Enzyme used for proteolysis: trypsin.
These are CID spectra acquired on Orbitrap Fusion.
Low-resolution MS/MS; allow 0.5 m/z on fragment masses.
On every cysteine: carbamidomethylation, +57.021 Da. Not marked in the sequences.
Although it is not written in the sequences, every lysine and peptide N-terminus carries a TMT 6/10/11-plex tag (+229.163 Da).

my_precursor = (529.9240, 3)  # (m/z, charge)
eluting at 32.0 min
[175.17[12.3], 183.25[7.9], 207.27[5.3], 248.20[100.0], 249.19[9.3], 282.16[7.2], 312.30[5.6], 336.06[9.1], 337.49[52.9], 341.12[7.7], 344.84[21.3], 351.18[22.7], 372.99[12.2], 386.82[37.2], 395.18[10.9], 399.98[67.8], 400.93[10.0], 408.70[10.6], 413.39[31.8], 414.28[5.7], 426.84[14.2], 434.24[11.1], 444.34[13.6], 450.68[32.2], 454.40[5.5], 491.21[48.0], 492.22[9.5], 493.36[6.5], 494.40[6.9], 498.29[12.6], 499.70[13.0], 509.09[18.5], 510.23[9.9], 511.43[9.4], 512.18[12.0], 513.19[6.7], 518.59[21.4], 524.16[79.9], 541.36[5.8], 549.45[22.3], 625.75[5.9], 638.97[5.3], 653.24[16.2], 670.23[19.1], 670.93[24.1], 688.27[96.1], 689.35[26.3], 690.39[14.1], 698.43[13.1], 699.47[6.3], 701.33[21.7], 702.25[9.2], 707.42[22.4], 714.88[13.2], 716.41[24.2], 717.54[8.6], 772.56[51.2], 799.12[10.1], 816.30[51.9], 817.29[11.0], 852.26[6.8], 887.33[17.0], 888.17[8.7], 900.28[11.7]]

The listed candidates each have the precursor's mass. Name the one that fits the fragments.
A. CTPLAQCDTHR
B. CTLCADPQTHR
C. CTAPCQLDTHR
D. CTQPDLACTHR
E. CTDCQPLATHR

Which one? A, CTPLAQCDTHR. b and y ions matched to peaks: 16 for A, 9 for B, 7 for C, 8 for D and 8 for E.

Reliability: 99%
Peak identities: 175.17 -> y(1)+, 312.30 -> y(2)+, 413.39 -> y(3)+, 207.27 -> y(3)++, 688.27 -> y(5)+, 344.84 -> y(5)++, 816.30 -> y(6)+, 408.70 -> y(6)++, 887.33 -> y(7)+, 444.34 -> y(7)++, 549.45 -> y(9)++, 491.21 -> b(2)+, 701.33 -> b(4)+, 386.82 -> b(5)++, 450.68 -> b(6)++, 638.97 -> b(9)++, 707.42 -> b(10)++, 395.18 -> y(3)-H2O+, 670.23 -> y(5)-H2O+, 698.43 -> b(10)-H2O++, 524.16 -> parent-H2O+++, 414.28 -> y(3)+ isotope, 492.22 -> b(2)+ isotope, 689.35 -> y(5)+ isotope, 702.25 -> b(4)+ isotope, 817.29 -> y(6)+ isotope, 888.17 -> y(7)+ isotope